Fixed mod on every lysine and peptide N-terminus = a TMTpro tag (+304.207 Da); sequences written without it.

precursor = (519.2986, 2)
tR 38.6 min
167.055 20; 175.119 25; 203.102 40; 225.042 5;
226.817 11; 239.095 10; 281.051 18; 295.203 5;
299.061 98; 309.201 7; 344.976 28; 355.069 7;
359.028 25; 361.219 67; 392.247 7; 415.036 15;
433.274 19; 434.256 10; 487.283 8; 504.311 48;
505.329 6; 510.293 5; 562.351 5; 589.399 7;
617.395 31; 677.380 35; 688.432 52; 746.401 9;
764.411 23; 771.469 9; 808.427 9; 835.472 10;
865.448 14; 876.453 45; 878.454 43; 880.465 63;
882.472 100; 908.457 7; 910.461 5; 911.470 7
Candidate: SLGDSVR
ID confidence: firm
Elemental formula: C37[13C]7H77N11[15N]2O15
Calculated monoisotopic mass: 1036.5838 Da
Error: -1.1 ppm
Explained intensity: 19%
Bonds covered: 6 of 6
Residues the ladder does not order: none
Labelled peaks: 175.12 = y1 | 361.22 = y3 | 392.25 = b1 | 505.33 = b2 | 562.35 = b3 | 677.38 = b4 | 764.41 = b5 | 746.40 = b5-18 | 510.29 = precursor-18(2+)

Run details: The digestion used trypsin. MS used: Orbitrap Fusion Lumos.